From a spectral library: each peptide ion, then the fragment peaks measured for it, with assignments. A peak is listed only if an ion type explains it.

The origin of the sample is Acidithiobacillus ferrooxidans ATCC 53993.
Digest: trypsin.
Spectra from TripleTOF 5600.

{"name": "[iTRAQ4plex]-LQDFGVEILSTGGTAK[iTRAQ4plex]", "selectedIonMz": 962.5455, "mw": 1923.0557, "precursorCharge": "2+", "masses": [1648.866, 1423.805, 1276.704, 1219.678, 1120.634, 1046.571, 991.584, 953.523, 878.499, 860.489, 804.445, 765.421, 705.378, 648.339, 577.344, 501.277, 463.292, 386.250, 362.255, 291.213, 258.197], "heights": [262, 376, 339, 158, 455, 367, 327, 165, 642, 153, 387, 336, 604, 437, 492, 1000, 174, 259, 305, 492, 152], "annotation": ["y(15)-H2O", "y(13)", "y(12)", "y(11)", "y(10)", "b(8)", "y(9)", "parent-H2O^2", "y(8)", "y(8)-H2O", "b(6)", "y(7)", "b(5)", "b(4)", "y(5)", "b(3)", "y(3)", "b(2)", "y(2)", "y(1)", "b(1)"]}
Match probability: 0.99

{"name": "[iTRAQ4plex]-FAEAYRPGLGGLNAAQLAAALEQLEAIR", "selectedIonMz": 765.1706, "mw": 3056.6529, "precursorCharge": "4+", "masses": [1760.921, 1632.863, 1604.878, 1561.827, 1533.834, 1490.790, 1462.791, 1376.744, 1348.747, 1297.764, 1263.658, 1206.640, 1184.671, 1113.634, 1042.592, 999.551, 971.558, 928.495, 882.474, 865.440, 858.473, 840.449, 729.429, 726.357, 712.409, 601.366, 563.294, 492.261, 488.282, 464.267, 371.190, 359.241, 353.183, 292.178, 243.135, 175.116, 145.109, 120.079, 101.070], "heights": [276, 323, 105, 466, 78, 1000, 59, 294, 86, 108, 328, 69, 270, 356, 304, 56, 365, 61, 132, 90, 361, 109, 266, 58, 92, 119, 150, 180, 143, 80, 96, 162, 54, 88, 66, 105, 80, 62, 62], "annotation": ["b(16)", "b(15)", "a(15)", "b(14)", "a(14)", "b(13)", "a(13)", "b(12)", "a(12)", "y(12)", "b(11)", "b(10)", "y(11)", "y(10)", "y(9)", "b(19)-H2O^2", "y(8)", "b(17)-H2O^2", "b(6)", "b(6)-NH3", "y(7)", "y(7)-H2O", "y(6)", "b(5)", "y(6)-NH3", "y(5)", "b(4)", "b(3)", "y(4)", "a(3)", "LEQ internal", "y(3)", "LEQ-H2O internal", "b(1)", "LE internal", "y(1)", "cleaved tag", "immonium F", "immonium Q"]}
Match probability: 0.99

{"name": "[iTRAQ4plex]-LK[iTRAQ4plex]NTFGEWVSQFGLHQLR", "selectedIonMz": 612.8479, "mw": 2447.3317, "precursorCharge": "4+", "masses": [1264.680, 1236.683, 1085.586, 1078.598, 1068.545, 1050.606, 998.526, 981.515, 949.550, 892.560, 870.491, 853.467, 745.471, 727.472, 723.418, 666.401, 644.434, 584.323, 553.316, 536.292, 530.386, 416.254, 373.248, 364.233, 288.201, 175.115, 159.090, 145.109, 120.080, 110.072], "heights": [513, 197, 578, 766, 332, 323, 221, 235, 273, 233, 732, 175, 227, 162, 1000, 165, 346, 158, 843, 221, 219, 463, 268, 214, 285, 174, 872, 328, 543, 506], "annotation": ["b(8)", "a(8)", "y(9)", "b(7)", "y(9)-NH3", "a(7)", "y(8)", "y(8)-NH3", "b(6)", "b(5)", "y(7)", "y(7)-NH3", "b(4)", "b(4)-H2O", "y(6)", "y(5)", "b(3)", "y(10)-NH3^2", "y(4)", "y(4)-NH3", "b(2)", "y(3)", "b(4)^2", "b(4)-H2O^2", "y(2)", "y(1)", "immonium W", "cleaved tag", "immonium F", "immonium H"]}
Match probability: 0.90

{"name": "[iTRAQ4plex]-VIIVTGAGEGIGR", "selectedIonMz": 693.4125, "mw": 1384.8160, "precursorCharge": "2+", "masses": [1385.816, 1142.649, 1124.651, 1029.560, 1011.561, 916.480, 898.480, 817.414, 800.397, 727.486, 716.370, 709.475, 699.346, 670.462, 659.345, 652.449, 642.327, 588.301, 571.287, 569.417, 470.346, 442.349, 402.247, 385.222, 357.262, 329.271, 329.181, 244.178, 216.184, 175.119, 145.110], "heights": [389, 847, 51, 760, 43, 1000, 61, 794, 44, 34, 294, 23, 48, 54, 76, 38, 35, 84, 24, 160, 394, 114, 194, 44, 618, 57, 40, 475, 185, 38, 234], "annotation": ["parent", "y(12)", "y(12)-H2O", "y(11)", "y(11)-H2O", "y(10)", "y(10)-H2O", "y(9)", "y(9)-NH3", "b(6)", "y(8)", "b(6)-H2O", "y(8)-NH3", "b(5)", "y(7)", "b(5)-H2O", "y(7)-NH3", "y(6)", "y(6)-NH3", "b(4)", "b(3)", "a(3)", "y(4)", "y(4)-NH3", "b(2)", "a(2)", "VTGA internal", "b(1)", "a(1)", "y(1)", "cleaved tag"]}
Match probability: 0.99